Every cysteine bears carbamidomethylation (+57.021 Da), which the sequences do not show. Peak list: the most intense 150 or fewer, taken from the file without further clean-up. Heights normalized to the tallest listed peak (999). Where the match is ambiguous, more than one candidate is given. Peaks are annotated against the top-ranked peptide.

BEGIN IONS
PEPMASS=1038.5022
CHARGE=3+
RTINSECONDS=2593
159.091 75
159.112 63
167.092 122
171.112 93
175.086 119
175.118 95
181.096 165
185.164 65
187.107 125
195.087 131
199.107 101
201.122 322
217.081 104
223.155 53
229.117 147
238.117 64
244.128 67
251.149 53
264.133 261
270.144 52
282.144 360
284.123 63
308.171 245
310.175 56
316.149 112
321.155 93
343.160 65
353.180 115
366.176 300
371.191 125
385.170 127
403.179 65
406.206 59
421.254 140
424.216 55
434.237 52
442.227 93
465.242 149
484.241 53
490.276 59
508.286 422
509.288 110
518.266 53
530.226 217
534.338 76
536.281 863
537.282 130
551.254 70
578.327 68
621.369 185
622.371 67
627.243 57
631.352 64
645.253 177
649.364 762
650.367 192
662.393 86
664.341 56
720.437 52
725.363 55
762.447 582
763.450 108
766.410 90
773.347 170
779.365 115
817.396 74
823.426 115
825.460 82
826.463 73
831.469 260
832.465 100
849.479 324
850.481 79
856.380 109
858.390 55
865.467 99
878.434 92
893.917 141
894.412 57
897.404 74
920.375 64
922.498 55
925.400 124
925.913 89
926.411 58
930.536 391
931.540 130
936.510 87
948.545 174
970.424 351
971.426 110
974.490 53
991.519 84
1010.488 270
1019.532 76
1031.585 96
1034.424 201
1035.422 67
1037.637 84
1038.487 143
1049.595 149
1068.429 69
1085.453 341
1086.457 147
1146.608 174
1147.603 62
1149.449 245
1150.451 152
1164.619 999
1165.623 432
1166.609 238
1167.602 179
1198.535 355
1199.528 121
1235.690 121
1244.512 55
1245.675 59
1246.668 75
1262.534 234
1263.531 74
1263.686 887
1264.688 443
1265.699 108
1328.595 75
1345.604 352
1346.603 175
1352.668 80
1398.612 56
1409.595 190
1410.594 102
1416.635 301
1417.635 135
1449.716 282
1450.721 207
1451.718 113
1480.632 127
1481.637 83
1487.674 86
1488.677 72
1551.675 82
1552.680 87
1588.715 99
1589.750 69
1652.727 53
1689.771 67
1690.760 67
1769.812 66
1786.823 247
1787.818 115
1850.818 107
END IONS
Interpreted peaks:
- internal SV-CO, 159.112
- internal GH-CO, 167.092
- internal IG, 171.112
- internal PT-H2O, 181.096
- internal SV, 187.107
- internal GH, 195.087
- internal PT, 199.107
- a2, 201.122
- internal TD, 217.081
- internal HI-CO, 223.155
- b2, 229.117
- internal KD, 244.128
- internal HI, 251.149
- internal IGH, 308.171
- y2, 310.175
- internal VTD, 316.149
- internal LDN, 343.160
- internal PTTA, 371.191
- internal SVTD, 403.179
- internal IIGH, 421.254
- internal PTTAA, 442.227
- a5, 508.286
- a5 iso1, 509.288
- b5-H2O, 518.266
- y4, 530.226
- b5, 536.281
- b5 iso1, 537.282
- a6, 621.369
- a6 iso1, 622.371
- y5-H2O, 627.243
- b6-H2O, 631.352
- y5, 645.253
- b6, 649.364
- b6 iso1, 650.367
- b7, 762.447
- b7 iso1, 763.450
- y6, 773.347
- b8-H2O, 831.469
- b8-H2O iso1, 832.465
- b8, 849.479
- b8 iso1, 850.481
- y7-CH4SO, 856.380
- y16-CH4SO^2, 893.917
- y16-CH4SO^2 iso1, 894.412
- y7, 920.375
- y16^2, 925.913
- y16^2 iso1, 926.411
- b9-H2O, 930.536
- b9-H2O iso1, 931.540
- b9, 948.545
- y8-CH4SO, 970.424
- y8-CH4SO iso1, 971.426
- b10-H2O, 1031.585
- y8, 1034.424
- y8 iso1, 1035.422
- b10, 1049.595
- y9-CH4SO, 1085.453
- y9-CH4SO iso1, 1086.457
- b11-H2O, 1146.608
- b11-H2O iso1, 1147.603
- y9, 1149.449
- y9 iso1, 1150.451
- b11, 1164.619
- b11 iso1, 1165.623
- y10-CH4SO, 1198.535
- y10-CH4SO iso1, 1199.528
- a12, 1235.690
- y10-H2O, 1244.512
- b12-H2O, 1245.675
- y10, 1262.534
- y10 iso1, 1263.531
- b12, 1263.686
- b12 iso1, 1264.688
- b12 iso2, 1265.699
- y11-CH4SO, 1345.604
- y11-CH4SO iso1, 1346.603
- y11, 1409.595
- y11 iso1, 1410.594
- y12-CH4SO, 1416.635
- y12-CH4SO iso1, 1417.635
- y12, 1480.632
- y12 iso1, 1481.637
- y13-CH4SO, 1487.674
- y13-CH4SO iso1, 1488.677
- y13, 1551.675
- y13 iso1, 1552.680
- y14-CH4SO, 1588.715
- y14, 1652.727
- y15-CH4SO, 1689.771
- y15-CH4SO iso1, 1690.760
- y16-CH4SO, 1786.823
- y16-CH4SO iso1, 1787.818
- y16, 1850.818
Possible peptides:
  DIIGHILSVTDVPTTAAFLDNM(ox)KDM(diox)GYK, highly likely, 85%
Theoretical neutral mass: 3112.5097 Da
Mass error: -8.0 ppm
Explained intensity: 74%
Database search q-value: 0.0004
Protein match: DNA-directed RNA polymerase subunit beta' (rpoC, A5FIJ4)
Protein positions: 623-650
Taxon: Flavobacterium johnsoniae
Measured neutral mass: 3112.485 Da

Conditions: The sample was taken from Flavobacterium johnsoniae UW101. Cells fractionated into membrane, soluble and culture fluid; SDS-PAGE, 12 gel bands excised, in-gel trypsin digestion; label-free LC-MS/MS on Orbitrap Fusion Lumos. Recorded for this sample: strain: UW101; material: soluble fraction; extract: SDS-PAGE gel bands, trypsin digest. The proteins were cleaved with trypsin. Acquisition instrument: Orbitrap Fusion Lumos.